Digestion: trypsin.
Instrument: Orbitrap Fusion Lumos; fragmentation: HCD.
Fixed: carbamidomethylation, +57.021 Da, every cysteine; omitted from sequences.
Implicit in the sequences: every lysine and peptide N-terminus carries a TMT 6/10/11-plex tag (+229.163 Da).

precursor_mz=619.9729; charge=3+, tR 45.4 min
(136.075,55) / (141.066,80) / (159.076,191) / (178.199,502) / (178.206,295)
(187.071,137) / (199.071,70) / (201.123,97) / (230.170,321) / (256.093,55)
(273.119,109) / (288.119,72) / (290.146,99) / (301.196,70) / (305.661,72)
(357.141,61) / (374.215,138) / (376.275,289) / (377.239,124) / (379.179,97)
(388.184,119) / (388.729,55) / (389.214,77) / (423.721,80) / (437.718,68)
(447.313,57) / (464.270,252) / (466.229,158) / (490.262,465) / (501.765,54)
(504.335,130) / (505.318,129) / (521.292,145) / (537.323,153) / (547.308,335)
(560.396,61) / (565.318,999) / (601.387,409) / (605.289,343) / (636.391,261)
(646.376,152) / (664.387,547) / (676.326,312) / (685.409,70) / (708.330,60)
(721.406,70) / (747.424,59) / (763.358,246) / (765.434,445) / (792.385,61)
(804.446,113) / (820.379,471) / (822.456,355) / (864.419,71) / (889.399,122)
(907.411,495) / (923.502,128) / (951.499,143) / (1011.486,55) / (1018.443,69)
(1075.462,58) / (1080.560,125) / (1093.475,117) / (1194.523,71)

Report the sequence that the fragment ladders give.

The 3+ precursor at m/z 619.9729 corresponds to a neutral mass of 1856.897 Da.

The y-ion series, read from the C-terminus, with a start of 19.018 (water plus a proton):
y2 290.146: +271.128 = a gap consistent with D + R
y3 389.214: +99.068 = V
y4 490.262: +101.048 = T
y5 605.289: +115.027 = D
y6 676.326: +71.037 = A
y7 763.358: +87.032 = S
y8 820.379: +57.021 = G
y9 907.411: +87.032 = S
y ion 1093.475: +186.064 = a gap consistent with W, or A + D, or E + G
y ion 1194.523: +101.048 = T
Spacing between the final y ion and MH+: 663.38 = unidentified residues

b series, read from the N-terminus, beginning at a proton (1.007):
b1 377.239: +376.232 = F with the terminal +229.16
b2 464.270: +87.031 = S
b3 565.318: +101.048 = T
b4 664.387: +99.069 = V
b5 765.434: +101.047 = T
b6 822.456: +57.022 = G
b7 951.499: +129.043 = E

These singly charged ions give only part of the sequence: FSTVTGESGSADTV<gap 271.128>.

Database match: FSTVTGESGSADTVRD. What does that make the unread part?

- RD: calculated 271.128, observed 271.128
Peptide mass: 1856.895 Da (calculated).

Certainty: 0.99
Peaks accounted for: b3 (565.32), b4 (664.39), y9 (907.41), y8 (820.38), y4 (490.26), b5 (765.43), b6 (822.46), y5 (605.29), b3-H2O (547.31), cleaved tag (230.17), y6 (676.33), a4 (636.39), b2 (464.27), y7 (763.36), internal TG (159.08), a3 (537.32), b4-H2O (646.38), b7 (951.50), internal GE (187.07), a7 (923.50), b1 (377.24), y9-H2O (889.40), y11 (1093.48), b6-H2O (804.45), y2-NH3 (273.12), y2 (290.15), internal TV (201.12), internal TG-H2O (141.07), y3 (389.21), internal TGE (288.12), y12 (1194.52), y10-H2O (1018.44), b5-H2O (747.42), y11-H2O (1075.46)